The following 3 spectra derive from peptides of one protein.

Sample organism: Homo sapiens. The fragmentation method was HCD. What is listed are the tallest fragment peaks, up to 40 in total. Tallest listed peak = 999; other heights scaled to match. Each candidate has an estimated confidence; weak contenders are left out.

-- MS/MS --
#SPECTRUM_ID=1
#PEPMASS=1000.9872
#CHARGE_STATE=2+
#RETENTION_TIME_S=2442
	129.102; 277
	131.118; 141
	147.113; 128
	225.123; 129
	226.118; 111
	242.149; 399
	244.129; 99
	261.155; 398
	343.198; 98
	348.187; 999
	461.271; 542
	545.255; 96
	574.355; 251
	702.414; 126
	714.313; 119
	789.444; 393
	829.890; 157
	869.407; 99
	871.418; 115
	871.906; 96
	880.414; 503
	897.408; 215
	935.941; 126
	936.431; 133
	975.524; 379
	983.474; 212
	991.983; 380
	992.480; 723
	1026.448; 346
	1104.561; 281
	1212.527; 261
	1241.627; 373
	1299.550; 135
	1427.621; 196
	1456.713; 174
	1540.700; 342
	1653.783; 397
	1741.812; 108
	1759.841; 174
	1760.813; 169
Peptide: LQTSDSQHEWSQLLSNK - 99%
Marked peaks: [(348.187, "y3"), (992.480, "precursor-NH3^2"), (461.271, "y4"), (880.414, "y15^2"), (242.149, "b2"), (261.155, "y2"), (1653.783, "b14"), (789.444, "y7"), (991.983, "precursor-H2O^2"), (975.524, "y8"), (1241.627, "y10"), (1026.448, "b9"), (1540.700, "b13"), (1104.561, "y9"), (129.102, "y1-H2O"), (1212.527, "b10"), (574.355, "y5"), (897.408, "b8"), (1427.621, "b12"), (1456.713, "y12"), (829.890, "y14^2"), (1299.550, "b11"), (225.123, "b2-NH3"), (147.113, "y1"), (702.414, "y6"), (714.313, "b12^2"), (871.418, "y15-H2O^2"), (1741.812, "y15-H2O"), (244.129, "y2-NH3"), (869.407, "a8"), (343.198, "b3"), (545.255, "b5"), (871.906, "y15-NH3^2")]

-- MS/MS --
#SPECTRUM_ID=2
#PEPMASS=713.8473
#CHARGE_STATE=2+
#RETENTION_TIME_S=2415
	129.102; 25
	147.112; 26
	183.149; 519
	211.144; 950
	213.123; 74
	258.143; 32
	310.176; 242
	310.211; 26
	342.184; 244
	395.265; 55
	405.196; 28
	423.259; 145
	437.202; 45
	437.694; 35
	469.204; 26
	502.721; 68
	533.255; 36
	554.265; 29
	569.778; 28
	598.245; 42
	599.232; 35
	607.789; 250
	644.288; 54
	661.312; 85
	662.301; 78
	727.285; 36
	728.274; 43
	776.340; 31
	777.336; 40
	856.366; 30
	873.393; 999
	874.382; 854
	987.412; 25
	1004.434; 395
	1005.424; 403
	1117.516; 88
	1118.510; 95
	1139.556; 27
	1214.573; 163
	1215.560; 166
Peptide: (ac)-AVPLMPDQQEEK - 99%
Marked peaks: [(873.393, "y7"), (211.144, "int PL"), (183.149, "int PL-CO"), (1004.434, "y8"), (607.789, "y10^2"), (342.184, "int PLM"), (310.176, "b3"), (1214.573, "y10"), (423.259, "b4"), (1118.510, "y9 M+1"), (1117.516, "y9"), (661.312, "y5"), (213.123, "b2"), (502.721, "y8^2"), (395.265, "a4"), (644.288, "y5-NH3"), (437.202, "y7^2"), (598.245, "int PDQQE"), (727.285, "int PDQQEE"), (533.255, "y4"), (258.143, "y2-H2O"), (776.340, "y6"), (856.366, "y7-NH3"), (554.265, "int PLMPD"), (405.196, "y3"), (310.211, "int VPL"), (147.112, "y1"), (469.204, "int PDQQ"), (129.102, "y1-H2O"), (987.412, "y8-NH3")]

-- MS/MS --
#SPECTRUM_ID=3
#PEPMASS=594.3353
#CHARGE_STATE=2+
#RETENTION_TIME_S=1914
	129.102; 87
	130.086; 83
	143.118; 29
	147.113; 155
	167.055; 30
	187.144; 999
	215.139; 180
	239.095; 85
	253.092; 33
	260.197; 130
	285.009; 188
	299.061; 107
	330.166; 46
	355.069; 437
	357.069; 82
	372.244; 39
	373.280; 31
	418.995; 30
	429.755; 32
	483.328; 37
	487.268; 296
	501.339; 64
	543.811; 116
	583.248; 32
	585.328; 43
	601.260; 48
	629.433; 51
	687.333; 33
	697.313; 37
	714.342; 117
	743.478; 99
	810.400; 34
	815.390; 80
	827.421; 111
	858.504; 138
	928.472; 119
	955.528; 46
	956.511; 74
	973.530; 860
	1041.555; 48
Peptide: TIDDNKQILK - 99%
Marked peaks: [(187.144, "a2"), (973.530, "y8"), (487.268, "y8^2"), (215.139, "b2"), (147.113, "y1"), (858.504, "y7"), (260.197, "y2"), (928.472, "b8"), (543.811, "y9^2"), (743.478, "y6"), (129.102, "y1-H2O"), (130.086, "y1-NH3"), (815.390, "b7"), (956.511, "y8-NH3"), (501.339, "y4"), (629.433, "y5"), (1041.555, "b9"), (955.528, "y8-H2O"), (330.166, "b3"), (585.328, "precursor-H2O^2"), (372.244, "y6^2"), (483.328, "y4-H2O"), (687.333, "b6"), (429.755, "y7^2"), (373.280, "y3")]

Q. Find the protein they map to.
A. Kinesin-like protein KIF6 (KIF6, Q6ZMV9).

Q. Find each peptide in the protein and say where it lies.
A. TIDDNKQILK (574-583), AVPLMPDQQEEK (627-638), LQTSDSQHEWSQLLSNK (710-726).

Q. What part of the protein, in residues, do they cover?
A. That is 39 of 814 residues, so 5%.